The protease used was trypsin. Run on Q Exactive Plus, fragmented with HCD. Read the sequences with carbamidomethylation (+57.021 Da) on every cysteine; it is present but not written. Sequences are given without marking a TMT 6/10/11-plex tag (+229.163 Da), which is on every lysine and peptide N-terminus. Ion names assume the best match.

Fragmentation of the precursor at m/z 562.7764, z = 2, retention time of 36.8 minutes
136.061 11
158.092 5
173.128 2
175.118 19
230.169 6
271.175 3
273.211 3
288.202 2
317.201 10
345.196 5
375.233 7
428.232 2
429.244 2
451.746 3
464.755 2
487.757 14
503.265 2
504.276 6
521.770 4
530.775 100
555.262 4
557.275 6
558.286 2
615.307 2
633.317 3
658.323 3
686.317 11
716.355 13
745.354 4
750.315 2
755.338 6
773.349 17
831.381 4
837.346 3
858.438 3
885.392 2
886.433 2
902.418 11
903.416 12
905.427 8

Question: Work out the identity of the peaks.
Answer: 158.09 -> y1-NH3; 175.12 -> y1; 230.17 -> intact tag; 271.18 -> y2-NH3; 288.20 -> y2; 317.20 -> a1; 345.20 -> b1; 375.23 -> y3; 428.23 -> b2-CH4SO; 504.28 -> y4; 530.78 -> precursor-CH4SO²⁺; 557.28 -> b3-CH4SO; 615.31 -> y5-H2O; 633.32 -> y5; 686.32 -> b4-CH4SO; 716.36 -> y6-CH4SO; 750.32 -> b4; 773.35 -> b5-CH4SO; 837.35 -> b5; 886.43 -> b6-CH4SO

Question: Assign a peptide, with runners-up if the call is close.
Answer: DM[Oxidation]EESIR (99%)